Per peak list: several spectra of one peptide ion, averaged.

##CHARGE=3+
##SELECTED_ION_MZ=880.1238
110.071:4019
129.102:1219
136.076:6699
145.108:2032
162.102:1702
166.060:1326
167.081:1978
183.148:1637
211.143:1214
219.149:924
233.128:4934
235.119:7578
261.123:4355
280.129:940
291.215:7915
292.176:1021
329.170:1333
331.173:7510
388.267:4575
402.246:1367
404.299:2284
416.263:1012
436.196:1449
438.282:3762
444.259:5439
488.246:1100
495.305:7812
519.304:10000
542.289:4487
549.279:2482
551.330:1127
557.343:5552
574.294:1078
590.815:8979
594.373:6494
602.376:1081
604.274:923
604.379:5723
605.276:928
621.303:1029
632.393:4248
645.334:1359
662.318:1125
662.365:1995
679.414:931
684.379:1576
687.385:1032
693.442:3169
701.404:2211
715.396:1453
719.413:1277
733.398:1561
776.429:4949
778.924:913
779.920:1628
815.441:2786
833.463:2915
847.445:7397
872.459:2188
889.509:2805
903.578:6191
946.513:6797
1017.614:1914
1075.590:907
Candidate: [iTRAQ4plex]-FLNISNISFYDPHVNAILTC[Carbamidomethyl]R (confident)
Modifications: an iTRAQ 4-plex tag on the N-terminus and carbamidomethylation on C20
Monoisotopic mass: 2637.3495 Da
Cleavages seen: 12 of 20
Residues whose order the peaks leave open: L2-N3, I7-D11, H13-V14, T19-R21
Labelled peaks:
ion	m/z
imm(H)	110.07
imm(Y)	136.08
intact tag	145.11
b1	292.18
y3	436.20
internal ILTC[Carbamidomethyl]	488.25
b3	519.30
y9^2	542.29
y4	549.28
y10^2	590.82
b4	632.39
y5-NH3	645.33
y5	662.37
b5-H2O	701.40
y6-H2O	715.40
b5	719.41
y6	733.40
b6	833.46
y7	847.45

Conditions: Organism: Plasmodium falciparum. The technique used to fragment the peptides was HCD.